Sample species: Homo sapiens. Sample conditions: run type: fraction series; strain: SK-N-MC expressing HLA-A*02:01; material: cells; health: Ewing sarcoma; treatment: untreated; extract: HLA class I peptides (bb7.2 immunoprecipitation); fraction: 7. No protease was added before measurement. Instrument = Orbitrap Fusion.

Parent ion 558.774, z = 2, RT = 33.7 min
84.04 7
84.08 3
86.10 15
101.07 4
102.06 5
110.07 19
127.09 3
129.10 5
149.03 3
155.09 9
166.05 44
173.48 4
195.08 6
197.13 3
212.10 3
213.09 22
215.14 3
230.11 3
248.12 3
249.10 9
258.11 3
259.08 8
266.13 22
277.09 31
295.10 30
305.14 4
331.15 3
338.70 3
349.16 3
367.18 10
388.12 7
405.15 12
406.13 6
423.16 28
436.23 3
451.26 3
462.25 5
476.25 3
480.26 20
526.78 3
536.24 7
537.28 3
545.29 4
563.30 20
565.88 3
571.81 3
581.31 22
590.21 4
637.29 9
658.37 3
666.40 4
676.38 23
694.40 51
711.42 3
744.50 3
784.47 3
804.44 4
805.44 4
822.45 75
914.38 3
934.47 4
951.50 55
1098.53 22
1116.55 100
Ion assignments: y1 166.05 | y2 295.10 | y3 423.16 | y4 536.24 | y5 637.29 | b2 266.13 | b3 367.18 | b4 480.26 | b5 581.31 | b6 694.40 | b7 822.45 | b8 951.50 | b8++ 476.25 | y2-H2O 277.09 | y3-H2O 405.15 | y3-NH3 406.13 | b2-H2O 248.12 | b2-NH3 249.10 | b3-H2O 349.16 | b4-H2O 462.25 | b5-H2O 563.30 | b6-H2O 676.38 | b6-H2O++ 338.70 | b7-H2O 804.44 | b7-NH3 805.44 | b8-NH3 934.47 | a6 666.40 | p-CH4SO++ 526.78 | p 1116.55 | int TI-H2O 197.13 | int QT-H2O 212.10 | int TI 215.14 | int QT 230.11 | int QE 258.11 | immonium E-H2O 84.04 | immonium L/I 86.10 | immonium Q 101.07 | immonium E 102.06 | immonium H 110.07
Match: HQTITIQEM[+15.9949] (confident)
Molecular formula: C46H77N13O17S; Monoisotopic mass: 1115.5281 Da; Backbone bonds with an ion: 7 of 8; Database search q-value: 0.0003; Observed mass: 1115.533 Da; Order not fixed by the main ion series: H1-Q2